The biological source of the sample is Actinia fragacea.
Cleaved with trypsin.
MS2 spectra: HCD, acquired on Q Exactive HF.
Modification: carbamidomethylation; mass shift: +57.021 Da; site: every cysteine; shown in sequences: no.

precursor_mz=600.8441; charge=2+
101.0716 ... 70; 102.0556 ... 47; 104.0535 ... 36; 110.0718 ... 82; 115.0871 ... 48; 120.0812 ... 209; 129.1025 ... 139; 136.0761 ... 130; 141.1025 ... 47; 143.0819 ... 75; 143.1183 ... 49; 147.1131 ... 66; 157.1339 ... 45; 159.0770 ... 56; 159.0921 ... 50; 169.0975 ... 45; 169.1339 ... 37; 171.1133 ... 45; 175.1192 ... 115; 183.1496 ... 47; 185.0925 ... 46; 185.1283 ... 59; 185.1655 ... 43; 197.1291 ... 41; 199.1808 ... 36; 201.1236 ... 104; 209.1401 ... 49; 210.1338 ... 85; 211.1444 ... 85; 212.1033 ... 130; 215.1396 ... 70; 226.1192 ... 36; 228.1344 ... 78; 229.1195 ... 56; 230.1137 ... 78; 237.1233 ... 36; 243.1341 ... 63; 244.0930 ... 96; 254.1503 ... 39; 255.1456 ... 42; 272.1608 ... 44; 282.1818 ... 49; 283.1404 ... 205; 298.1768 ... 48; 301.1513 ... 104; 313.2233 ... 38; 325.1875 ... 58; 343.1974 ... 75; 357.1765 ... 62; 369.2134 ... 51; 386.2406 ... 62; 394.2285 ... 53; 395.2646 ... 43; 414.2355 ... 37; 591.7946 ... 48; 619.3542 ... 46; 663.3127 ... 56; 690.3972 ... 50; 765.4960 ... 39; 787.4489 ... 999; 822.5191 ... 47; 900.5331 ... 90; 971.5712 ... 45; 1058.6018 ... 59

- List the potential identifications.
  AASALPALIMSR, 99%

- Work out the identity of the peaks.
  104.0535 imm(M); 115.0871 a2; 141.1025 internal-PA-CO; 143.0819 b2; 157.1339 internal-AL-CO; 159.0770 internal-AS; 169.0975 internal-PA; 175.1192 y1; 183.1496 internal-LP-CO; 185.1283 internal-AL; 211.1444 internal-LP; 212.1033 b3-H2O; 230.1137 b3; 254.1503 internal-SAL-H2O; 272.1608 internal-SAL; 282.1818 internal-ALP; 283.1404 b4-H2O; 301.1513 b4; 343.1974 internal-ASAL; 369.2134 internal-SALP; 386.2406 a5; 394.2285 y7++; 395.2646 internal-LPAL; 414.2355 b5; 619.3542 y5; 690.3972 y6; 787.4489 y7; 900.5331 y8; 971.5712 y9; 1058.6018 y10